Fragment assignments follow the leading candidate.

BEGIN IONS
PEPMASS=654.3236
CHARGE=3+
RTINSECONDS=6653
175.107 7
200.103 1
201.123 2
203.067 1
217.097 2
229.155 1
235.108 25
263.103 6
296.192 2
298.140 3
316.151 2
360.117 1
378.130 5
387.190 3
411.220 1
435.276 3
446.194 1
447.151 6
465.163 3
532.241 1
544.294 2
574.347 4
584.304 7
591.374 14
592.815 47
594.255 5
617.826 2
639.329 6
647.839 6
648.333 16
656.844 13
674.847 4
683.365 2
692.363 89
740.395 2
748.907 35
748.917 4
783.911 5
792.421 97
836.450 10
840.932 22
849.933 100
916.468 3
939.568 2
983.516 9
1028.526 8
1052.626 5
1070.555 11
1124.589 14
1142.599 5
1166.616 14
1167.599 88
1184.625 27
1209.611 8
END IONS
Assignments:
| m/z | ion |
|---|---|
| 435.276 | y3+ |
| 591.374 | y4+ |
| 296.192 | y4++ |
| 544.294 | y8++ |
| 1184.625 | y9+ |
| 592.815 | y9++ |
| 656.844 | y10++ |
| 692.363 | y11++ |
| 748.907 | y12++ |
| 792.421 | y13++ |
| 849.933 | y14++ |
| 263.103 | b2+ |
| 378.130 | b3+ |
| 465.163 | b4+ |
| 574.347 | y4-NH3+ |
| 836.450 | y6-NH3+ |
| 983.516 | y7-NH3+ |
| 1070.555 | y8-NH3+ |
| 1166.616 | y9-H2O+ |
| 1167.599 | y9-NH3+ |
| 584.304 | y9-NH3++ |
| 647.839 | y10-H2O++ |
| 648.333 | y10-NH3++ |
| 683.365 | y11-H2O++ |
| 740.395 | y12-NH3++ |
| 783.911 | y13-NH3++ |
| 840.932 | y14-H2O++ |
| 360.117 | b3-H2O+ |
| 447.151 | b4-H2O+ |
| 235.108 | a2+ |
| 200.103 | AQ internal |
| 201.123 | SL internal |
| 203.067 | DS internal |
| 298.140 | DSL-H2O internal |
| 316.151 | DSL internal |
| 387.190 | DSLA internal |
| 594.255 | PSFFD internal |
Peptide candidates:
  DFDSLAQPSFFDRFIR, probability 0.99
Modifications: none | Elemental formula: C91H129N23O26 | Backbone bonds with an ion: 9 of 15 | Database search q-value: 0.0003 | Protein match: Collagen alpha-2(VI) chain (Col6a2, Q02788) | Protein positions: 1016-1031 | Organism: Mus musculus | Precursor neutral mass: 1959.949 Da

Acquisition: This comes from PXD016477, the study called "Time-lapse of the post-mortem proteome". The sample analysed here came from Mus musculus. Sample conditions: strain: CBB6F1; material: mandible (dentary); genotype: wild type; treatment: post-mortem at 21 °C; time: 24 h post-mortem. Protease for the digest: trypsin. Recorded on Q Exactive.